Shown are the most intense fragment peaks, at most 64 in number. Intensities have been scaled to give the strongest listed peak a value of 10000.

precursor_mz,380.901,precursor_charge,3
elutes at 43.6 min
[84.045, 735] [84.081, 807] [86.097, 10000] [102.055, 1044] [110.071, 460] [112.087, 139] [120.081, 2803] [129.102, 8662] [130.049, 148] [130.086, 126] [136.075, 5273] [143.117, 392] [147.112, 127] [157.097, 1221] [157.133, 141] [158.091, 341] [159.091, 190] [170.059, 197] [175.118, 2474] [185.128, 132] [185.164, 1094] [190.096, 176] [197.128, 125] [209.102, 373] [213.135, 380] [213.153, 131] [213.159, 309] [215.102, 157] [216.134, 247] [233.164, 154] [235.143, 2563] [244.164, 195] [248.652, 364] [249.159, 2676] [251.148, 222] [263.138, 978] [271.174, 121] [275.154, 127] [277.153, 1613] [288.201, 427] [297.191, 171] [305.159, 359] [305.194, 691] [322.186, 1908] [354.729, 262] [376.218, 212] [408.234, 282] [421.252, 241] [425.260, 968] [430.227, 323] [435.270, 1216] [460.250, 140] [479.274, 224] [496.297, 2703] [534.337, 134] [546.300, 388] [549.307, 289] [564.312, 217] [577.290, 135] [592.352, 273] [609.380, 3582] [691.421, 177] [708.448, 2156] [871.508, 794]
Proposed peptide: GVIYVIAHIR
Confidence in the match: 99%
Alternative assignments: -
Mods: none; Chemical formula: C54H89N15O12; Theoretical neutral mass: 1139.6815 Da; Share of listed intensity explained: 84%; Bond coverage: 8 of 9; Residues whose order the peaks leave open: G1-V2
Explained peaks:
[84.045, 735](none) [84.081, 807](none) [86.097, 10000](immonium L/I) [102.055, 1044](none) [110.071, 460](immonium H) [112.087, 139](immonium R-NH3) [120.081, 2803](none) [129.102, 8662](a2) [130.049, 148](none) [130.086, 126](none) [136.075, 5273](immonium Y) [143.117, 392](none) [147.112, 127](none) [157.097, 1221](b2) [157.133, 141](int. IA-CO) [158.091, 341](y1-NH3) [159.091, 190](none) [170.059, 197](none) [175.118, 2474](y1) [185.128, 132](int. IA) [185.164, 1094](int. VI-CO) [190.096, 176](none) [197.128, 125](none) [209.102, 373](int. AH) [213.135, 380](y3^2) [213.153, 131](none) [213.159, 309](int. VI) [215.102, 157](none) [216.134, 247](none) [233.164, 154](none) [235.143, 2563](int. YV-CO) [244.164, 195](none) [248.652, 364](y4^2) [249.159, 2676](int. IY-CO) [251.148, 222](int. HI) [263.138, 978](int. YV) [271.174, 121](y2-NH3) [275.154, 127](none) [277.153, 1613](int. IY) [288.201, 427](y2) [297.191, 171](none) [305.159, 359](none) [305.194, 691](y5^2) [322.186, 1908](int. IAH) [354.729, 262](y6^2) [376.218, 212](none) [408.234, 282](y3-NH3) [421.252, 241](int. VIAH) [425.260, 968](y3) [430.227, 323](none) [435.270, 1216](int. IAHI) [460.250, 140](none) [479.274, 224](y4-NH3) [496.297, 2703](y4) [534.337, 134](none) [546.300, 388](none) [549.307, 289](none) [564.312, 217](none) [577.290, 135](none) [592.352, 273](y5-NH3) [609.380, 3582](y5) [691.421, 177](y6-NH3) [708.448, 2156](y6) [871.508, 794](y7)

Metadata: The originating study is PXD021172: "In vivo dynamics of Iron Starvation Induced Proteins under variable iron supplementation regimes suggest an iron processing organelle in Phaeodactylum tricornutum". Sampled organism(s): Phaeodactylum tricornutum. Experimental condition: material: cells. Digestion protease: trypsin. Run on Q Exactive Plus.